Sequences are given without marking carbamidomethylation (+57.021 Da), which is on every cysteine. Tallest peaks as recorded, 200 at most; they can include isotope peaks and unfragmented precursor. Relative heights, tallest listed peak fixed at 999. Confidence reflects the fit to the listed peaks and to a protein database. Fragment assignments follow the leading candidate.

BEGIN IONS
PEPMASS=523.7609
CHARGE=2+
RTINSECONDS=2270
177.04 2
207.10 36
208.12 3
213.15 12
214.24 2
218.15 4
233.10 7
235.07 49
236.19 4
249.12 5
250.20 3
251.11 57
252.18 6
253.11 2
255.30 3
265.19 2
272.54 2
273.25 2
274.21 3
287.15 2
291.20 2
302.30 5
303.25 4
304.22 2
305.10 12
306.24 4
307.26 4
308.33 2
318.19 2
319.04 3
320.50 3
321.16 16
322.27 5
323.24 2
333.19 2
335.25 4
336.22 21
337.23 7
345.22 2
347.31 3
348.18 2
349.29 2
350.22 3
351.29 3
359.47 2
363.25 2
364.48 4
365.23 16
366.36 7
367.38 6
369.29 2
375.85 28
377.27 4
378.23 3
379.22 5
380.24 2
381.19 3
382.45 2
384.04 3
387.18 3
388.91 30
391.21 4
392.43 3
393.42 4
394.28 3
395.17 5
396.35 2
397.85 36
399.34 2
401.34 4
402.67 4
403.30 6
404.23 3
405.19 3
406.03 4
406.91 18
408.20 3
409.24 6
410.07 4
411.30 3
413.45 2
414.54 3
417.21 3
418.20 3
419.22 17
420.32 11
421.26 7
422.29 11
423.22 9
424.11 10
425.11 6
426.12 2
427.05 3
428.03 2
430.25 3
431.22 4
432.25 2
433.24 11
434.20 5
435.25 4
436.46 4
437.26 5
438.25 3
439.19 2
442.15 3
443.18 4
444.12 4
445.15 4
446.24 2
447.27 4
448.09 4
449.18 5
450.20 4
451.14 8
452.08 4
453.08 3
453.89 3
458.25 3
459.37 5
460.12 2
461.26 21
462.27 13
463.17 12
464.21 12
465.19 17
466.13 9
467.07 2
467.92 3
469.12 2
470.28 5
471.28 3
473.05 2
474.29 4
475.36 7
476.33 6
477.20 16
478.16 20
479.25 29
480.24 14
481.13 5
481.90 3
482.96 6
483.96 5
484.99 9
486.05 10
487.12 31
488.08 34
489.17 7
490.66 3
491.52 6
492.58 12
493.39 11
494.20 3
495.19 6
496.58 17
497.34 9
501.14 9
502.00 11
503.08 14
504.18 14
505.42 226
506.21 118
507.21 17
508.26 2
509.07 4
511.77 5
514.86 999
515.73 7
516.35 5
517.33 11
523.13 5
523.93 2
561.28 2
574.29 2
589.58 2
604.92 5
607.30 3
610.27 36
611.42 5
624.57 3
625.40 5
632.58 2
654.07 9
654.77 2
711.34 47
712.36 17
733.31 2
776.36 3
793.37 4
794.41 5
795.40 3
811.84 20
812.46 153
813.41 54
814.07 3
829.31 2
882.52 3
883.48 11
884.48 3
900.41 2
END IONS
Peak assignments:
y6: 610.27
y7: 711.34
y8: 812.46
b2: 235.07
b3: 336.22
y8-H2O 2+: 397.85
a2: 207.10
precursor-H2O 2+: 514.86
y6 isotope: 611.42
y7 isotope: 712.36
y8 isotope: 813.41
Assignment: YATTSTGFAK
Estimated probability: 99%
Other candidates: none found
Molecular formula: C47H71N11O16
Theoretical neutral mass: 1045.5080 Da
Cleavages seen: 3 of 9
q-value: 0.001
Protein: Probable M18 family aminopeptidase 2 (apeB, O51572)
Location: 338-347
Precursor neutral mass: 1045.507 Da
Order not fixed by the main ion series: Y1-A2, S5-K10

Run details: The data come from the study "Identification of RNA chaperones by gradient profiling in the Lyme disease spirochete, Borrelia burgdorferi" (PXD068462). The origin of the sample is Borreliella burgdorferi. Protein cleavage by trypsin. How were the spectra acquired? On LTQ Orbitrap Velos, using CID. Low-resolution MS/MS; allow 0.5 m/z on fragment masses.